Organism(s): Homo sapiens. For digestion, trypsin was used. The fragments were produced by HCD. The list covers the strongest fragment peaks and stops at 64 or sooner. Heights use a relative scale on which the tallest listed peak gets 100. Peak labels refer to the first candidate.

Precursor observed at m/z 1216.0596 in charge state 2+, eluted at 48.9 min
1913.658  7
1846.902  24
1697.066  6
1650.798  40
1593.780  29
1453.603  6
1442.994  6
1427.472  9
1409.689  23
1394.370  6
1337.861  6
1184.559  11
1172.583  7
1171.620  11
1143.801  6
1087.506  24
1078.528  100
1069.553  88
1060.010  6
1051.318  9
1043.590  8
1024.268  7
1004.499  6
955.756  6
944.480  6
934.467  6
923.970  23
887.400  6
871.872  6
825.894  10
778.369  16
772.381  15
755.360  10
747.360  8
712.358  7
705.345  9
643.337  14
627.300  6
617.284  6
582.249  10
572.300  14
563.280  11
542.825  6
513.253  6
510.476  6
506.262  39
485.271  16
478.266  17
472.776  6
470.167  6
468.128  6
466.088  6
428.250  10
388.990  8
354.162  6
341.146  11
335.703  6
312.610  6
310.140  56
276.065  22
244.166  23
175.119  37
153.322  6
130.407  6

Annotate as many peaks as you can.
m/z 244.17: y2
m/z 276.07: b2
m/z 310.14: PPD internal
m/z 341.15: PQD internal
m/z 428.25: y4
m/z 470.17: b4
m/z 485.27: y5
m/z 506.26: PPDPV internal
m/z 563.28: PPDPVG internal
m/z 572.30: y6
m/z 643.34: y7
m/z 705.35: y14^2+
m/z 755.36: y8-NH3
m/z 772.38: y8
m/z 825.89: y17^2+
m/z 923.97: y19^2+
m/z 1069.55: y11
m/z 1078.53: y22^2+
m/z 1184.56: y12
m/z 1409.69: y14
m/z 1593.78: y16
m/z 1650.80: y17
m/z 1846.90: y19

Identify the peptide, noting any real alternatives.
* DC[Carbamidomethyl]PPDPVGPSPQDPSLEASGPSPK (confidence 0.99)

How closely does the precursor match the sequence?
The calculated m/z equals 1216.0577; accordingly, the error equals +1.5 ppm.

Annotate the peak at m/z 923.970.
Peak m/z 923.970 -> y19^2+: the last 19 residues (PVGPSPQDPSLEASGPSPK), charge 2+.